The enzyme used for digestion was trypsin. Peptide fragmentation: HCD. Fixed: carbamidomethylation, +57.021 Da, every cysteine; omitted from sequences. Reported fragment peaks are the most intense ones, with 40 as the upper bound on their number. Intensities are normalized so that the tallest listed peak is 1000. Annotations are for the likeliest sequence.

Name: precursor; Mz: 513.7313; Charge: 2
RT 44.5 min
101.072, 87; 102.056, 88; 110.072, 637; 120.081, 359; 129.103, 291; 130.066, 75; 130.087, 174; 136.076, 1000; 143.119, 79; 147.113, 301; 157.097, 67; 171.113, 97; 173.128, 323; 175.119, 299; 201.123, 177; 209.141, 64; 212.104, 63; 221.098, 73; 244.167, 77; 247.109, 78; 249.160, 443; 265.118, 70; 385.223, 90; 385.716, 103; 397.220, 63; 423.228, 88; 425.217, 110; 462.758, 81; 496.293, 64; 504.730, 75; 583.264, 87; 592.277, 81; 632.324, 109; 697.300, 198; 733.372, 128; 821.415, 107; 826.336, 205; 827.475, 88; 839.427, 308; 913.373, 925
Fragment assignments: 147.11 = y1 +K, 423.23 = y3 +FE, 583.26 = y4 +C, 697.30 = y5 +N, 826.34 = y6 +E, 913.37 = y7 +S, 201.12 = b2 +IS, 129.10 = y1-H2O, 130.09 = y1-NH3, 173.13 = a2, 504.73 = p-H2O++, 102.06 = immonium E, 120.08 = immonium F
Peptide call: ISENCFEK
Probability correct: 0.99
Alternative assignments: none close
Monoisotopic mass: 1025.4488 Da | Precursor error: -0.7 ppm | Share of listed intensity explained: 42% | Bond coverage: 6 of 7 | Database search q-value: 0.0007